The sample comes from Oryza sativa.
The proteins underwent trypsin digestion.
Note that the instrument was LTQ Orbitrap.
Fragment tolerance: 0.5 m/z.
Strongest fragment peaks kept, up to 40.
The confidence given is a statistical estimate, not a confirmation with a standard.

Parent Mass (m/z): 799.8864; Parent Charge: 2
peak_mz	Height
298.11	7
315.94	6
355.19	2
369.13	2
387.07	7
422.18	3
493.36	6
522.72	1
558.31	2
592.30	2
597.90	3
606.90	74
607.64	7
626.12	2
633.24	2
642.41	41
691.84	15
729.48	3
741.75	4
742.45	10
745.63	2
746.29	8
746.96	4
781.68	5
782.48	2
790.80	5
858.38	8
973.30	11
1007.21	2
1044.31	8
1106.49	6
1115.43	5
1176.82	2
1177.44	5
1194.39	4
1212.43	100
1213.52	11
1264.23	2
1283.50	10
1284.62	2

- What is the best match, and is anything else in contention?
  DTVAPAADEHVASSTK
Confidence: confident, 99%

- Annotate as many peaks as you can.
  b3-H2O 298.11, b3 315.94, b4-H2O 369.13, b4 387.07, y4 422.18, y5 493.36, y6 592.30, y12^2 606.90, b7 626.12, y13^2 642.41, y14^2 691.84, y7 729.48, y15^2 742.45, parent-H2O^2 790.80, y8 858.38, y9 973.30, b10 1007.21, y10 1044.31, b11 1106.49, y11 1115.43, b12 1177.44, y12-H2O 1194.39, y12 1212.43, y12 isotope 1213.52, y13 1283.50, y13 isotope 1284.62

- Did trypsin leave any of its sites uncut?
  Count: 0.

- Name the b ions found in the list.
  b3, b4, b7, b10, b11 and b12.

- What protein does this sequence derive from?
  GBF-interacting protein 1 N-terminal domain-containing protein (OJ1651_G11.5, Q6L5E0), residues 470 to 485; the same sequence is also encoded elsewhere (other genes: 2).